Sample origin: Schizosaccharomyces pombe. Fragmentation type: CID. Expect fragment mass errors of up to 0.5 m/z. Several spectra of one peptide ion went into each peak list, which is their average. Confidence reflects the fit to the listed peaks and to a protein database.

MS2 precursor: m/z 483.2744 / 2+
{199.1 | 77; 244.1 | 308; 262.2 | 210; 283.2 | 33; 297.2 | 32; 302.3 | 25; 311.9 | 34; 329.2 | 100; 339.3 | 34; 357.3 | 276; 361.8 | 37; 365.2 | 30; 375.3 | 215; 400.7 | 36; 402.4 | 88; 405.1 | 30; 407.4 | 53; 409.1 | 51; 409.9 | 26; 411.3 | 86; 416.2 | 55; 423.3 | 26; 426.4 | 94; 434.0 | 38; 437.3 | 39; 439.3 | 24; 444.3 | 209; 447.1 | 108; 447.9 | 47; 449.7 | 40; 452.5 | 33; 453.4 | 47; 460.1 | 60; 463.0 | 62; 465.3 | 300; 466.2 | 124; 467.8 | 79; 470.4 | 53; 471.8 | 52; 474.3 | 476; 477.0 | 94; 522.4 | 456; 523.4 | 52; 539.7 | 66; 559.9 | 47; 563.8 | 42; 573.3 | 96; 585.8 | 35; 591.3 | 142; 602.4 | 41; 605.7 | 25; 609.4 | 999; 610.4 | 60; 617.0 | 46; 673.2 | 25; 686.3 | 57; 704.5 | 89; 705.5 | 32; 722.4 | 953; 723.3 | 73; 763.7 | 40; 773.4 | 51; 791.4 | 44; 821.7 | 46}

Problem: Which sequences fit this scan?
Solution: SGVLSFISR, almost certain

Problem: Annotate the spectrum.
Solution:
m/z 244.1: b3
m/z 262.2: y2
m/z 339.3: b4-H2O
m/z 357.3: b4
m/z 375.3: y3
m/z 402.4: y7-H2O²⁺
m/z 411.3: y7²⁺
m/z 426.4: b5-H2O
m/z 444.3: b5
m/z 474.3: precursor-H2O²⁺
m/z 522.4: y4
m/z 523.4: y4+i
m/z 573.3: b6-H2O
m/z 591.3: b6
m/z 609.4: y5
m/z 610.4: y5+i
m/z 704.5: b7
m/z 722.4: y6
m/z 723.3: y6+i
m/z 773.4: b8-H2O
m/z 791.4: b8

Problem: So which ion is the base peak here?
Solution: The peak at m/z 609.4 belongs to y5, i.e. the last 5 residues (SFISR), charge 1+.

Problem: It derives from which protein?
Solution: 1,3-beta-glucan synthase component bgs3 (bgs3, Q9P377), residues 235 to 243.

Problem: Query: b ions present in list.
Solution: b3, b4, b5, b6, b7 and b8.

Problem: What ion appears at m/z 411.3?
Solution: m/z 411.3: y7²⁺, the last 7 residues (VLSFISR), charge 2+.